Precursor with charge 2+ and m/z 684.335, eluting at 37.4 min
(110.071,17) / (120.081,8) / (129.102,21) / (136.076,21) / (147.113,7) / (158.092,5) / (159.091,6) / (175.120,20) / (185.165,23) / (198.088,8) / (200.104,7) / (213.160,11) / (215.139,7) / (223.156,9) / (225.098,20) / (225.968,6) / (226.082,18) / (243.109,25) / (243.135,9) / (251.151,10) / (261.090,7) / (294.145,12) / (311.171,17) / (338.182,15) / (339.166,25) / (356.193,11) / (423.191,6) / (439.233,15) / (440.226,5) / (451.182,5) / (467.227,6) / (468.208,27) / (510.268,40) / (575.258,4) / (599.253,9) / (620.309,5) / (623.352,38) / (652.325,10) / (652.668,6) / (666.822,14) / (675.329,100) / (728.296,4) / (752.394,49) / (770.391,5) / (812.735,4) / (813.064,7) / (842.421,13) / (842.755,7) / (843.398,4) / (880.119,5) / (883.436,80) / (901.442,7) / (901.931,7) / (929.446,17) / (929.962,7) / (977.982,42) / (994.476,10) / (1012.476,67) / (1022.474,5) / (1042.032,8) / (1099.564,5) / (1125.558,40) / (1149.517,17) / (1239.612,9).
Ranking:
1. QNLEMEIATYR (99%)
Modifications: none; Monoisotopic mass: 1366.6551 Da; Bond coverage: 10 of 10; Residues the ladder does not order: none
Fragment ions:
(110.071,17) "?" / (120.081,8) "?" / (129.102,21) "?" / (136.076,21) "Y immonium" / (147.113,7) "?" / (158.092,5) "y1-NH3" / (159.091,6) "?" / (175.120,20) "y1" / (185.165,23) "?" / (198.088,8) "?" / (200.104,7) "?" / (213.160,11) "?" / (215.139,7) "internal-LE-CO" / (223.156,9) "?" / (225.098,20) "b2-H2O" / (225.968,6) "?" / (226.082,18) "b2-NH3" / (243.109,25) "b2" / (243.135,9) "internal-LE" / (251.151,10) "?" / (261.090,7) "internal-EM" / (294.145,12) "?" / (311.171,17) "?" / (338.182,15) "y2" / (339.166,25) "b3-NH3" / (356.193,11) "b3" / (423.191,6) "?" / (439.233,15) "y3" / (440.226,5) "?" / (451.182,5) "?" / (467.227,6) "b4-H2O" / (468.208,27) "b4-NH3" / (510.268,40) "y4" / (575.258,4) "?" / (599.253,9) "b5-NH3" / (620.309,5) "y10^2" / (623.352,38) "y5" / (652.325,10) "?" / (652.668,6) "?" / (666.822,14) "?" / (675.329,100) "precursor-H2O^2" / (728.296,4) "b6-NH3" / (752.394,49) "y6" / (770.391,5) "?" / (812.735,4) "?" / (813.064,7) "?" / (842.421,13) "?" / (842.755,7) "?" / (843.398,4) "?" / (880.119,5) "?" / (883.436,80) "y7" / (901.442,7) "a8" / (901.931,7) "?" / (929.446,17) "b8" / (929.962,7) "?" / (977.982,42) "?" / (994.476,10) "y8-H2O" / (1012.476,67) "y8" / (1022.474,5) "?" / (1042.032,8) "?" / (1099.564,5) "?" / (1125.558,40) "y9" / (1149.517,17) "?" / (1239.612,9) "y10".

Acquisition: Organism of origin: Scophthalmus maximus. Recorded for this sample: material: liver lipid droplets; time: 48 hours post-injection; treatment: PBS injection (control). The protein sample was treated with trypsin for digestion. Tandem mass spectra were obtained on Q Exactive HF by means of HCD fragmentation.